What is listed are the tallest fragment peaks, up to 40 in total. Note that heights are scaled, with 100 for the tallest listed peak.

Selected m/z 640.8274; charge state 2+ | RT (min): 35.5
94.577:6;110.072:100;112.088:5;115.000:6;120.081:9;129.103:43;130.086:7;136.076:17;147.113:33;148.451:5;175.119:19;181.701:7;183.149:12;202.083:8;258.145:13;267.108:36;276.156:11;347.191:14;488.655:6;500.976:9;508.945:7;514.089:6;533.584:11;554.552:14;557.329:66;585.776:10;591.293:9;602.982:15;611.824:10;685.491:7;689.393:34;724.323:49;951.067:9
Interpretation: HEDKVDPLAEK (confidence 0.99)
PTMs: none
Molecular formula: C55H89N15O20
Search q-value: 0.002
Neutral mass: 1279.640 Da
Fragment annotation:
94.577:6 unknown;110.072:100 imm H;112.088:5 unknown;115.000:6 unknown;120.081:9 unknown;129.103:43 y1-H2O+;130.086:7 y1-NH3+;136.076:17 unknown;147.113:33 y1+;148.451:5 unknown;175.119:19 unknown;181.701:7 unknown;183.149:12 unknown;202.083:8 unknown;258.145:13 y2-H2O+;267.108:36 b2+;276.156:11 y2+;347.191:14 y3+;488.655:6 unknown;500.976:9 unknown;508.945:7 unknown;514.089:6 unknown;533.584:11 unknown;554.552:14 unknown;557.329:66 y5+;585.776:10 unknown;591.293:9 b5-H2O+;602.982:15 unknown;611.824:10 unknown;685.491:7 unknown;689.393:34 unknown;724.323:49 b6+;951.067:9 unknown

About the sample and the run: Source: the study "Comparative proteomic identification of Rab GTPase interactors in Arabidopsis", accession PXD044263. The sample was obtained from Arabidopsis thaliana. The study sought candidate interactors of post-Golgi Rab GTPases in Arabidopsis roots. GFP-tagged RAB-A5c, RAB-A2a and RAB-G3f were pulled down with anti-GFP beads from crosslinked microsomes, with untagged wild-type Col-0 plants as control, about three replicates per line. Interactor lists were ranked by comparing the proteomes. Sample conditions: strain: Col-0; material: roots; treatment: naphthyl acetic acid; dose: 5 µM; time: 3 days after treatment (17 days growth); medium: 0.3x Murashige and Skoog, 1% sucrose, liquid; extract: anti-GFP co-immunoprecipitation of crosslinked microsomes. The digesting enzyme was trypsin. Mass spectrometer used: Q Exactive.